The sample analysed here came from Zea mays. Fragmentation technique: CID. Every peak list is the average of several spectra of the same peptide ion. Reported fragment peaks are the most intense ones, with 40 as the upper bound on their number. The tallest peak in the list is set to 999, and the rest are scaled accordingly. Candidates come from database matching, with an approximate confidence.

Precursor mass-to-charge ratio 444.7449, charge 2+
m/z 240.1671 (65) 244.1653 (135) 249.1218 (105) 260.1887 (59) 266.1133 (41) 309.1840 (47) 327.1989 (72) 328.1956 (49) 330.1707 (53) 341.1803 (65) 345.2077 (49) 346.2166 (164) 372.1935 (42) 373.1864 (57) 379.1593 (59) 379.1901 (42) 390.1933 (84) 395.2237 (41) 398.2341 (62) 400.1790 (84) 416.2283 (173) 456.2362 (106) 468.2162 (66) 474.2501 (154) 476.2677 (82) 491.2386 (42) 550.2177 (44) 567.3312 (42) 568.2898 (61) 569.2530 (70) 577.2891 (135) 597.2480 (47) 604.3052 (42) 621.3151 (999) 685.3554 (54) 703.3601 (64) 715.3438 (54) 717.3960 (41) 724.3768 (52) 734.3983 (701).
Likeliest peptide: GPIFETPK [99%]
Elemental formula: C42H65N9O12; Matched intensity: 60%
Peak annotations: 240.1671 [a3] | 244.1653 [y2] | 327.1989 [y3-H2O] | 345.2077 [y3] | 390.1933 [internal-IFE] | 416.2283 [y7++] | 456.2362 [y4-H2O] | 474.2501 [y4] | 491.2386 [internal-IFET] | 621.3151 [y5] | 685.3554 [internal-PIFETP] | 734.3983 [y6]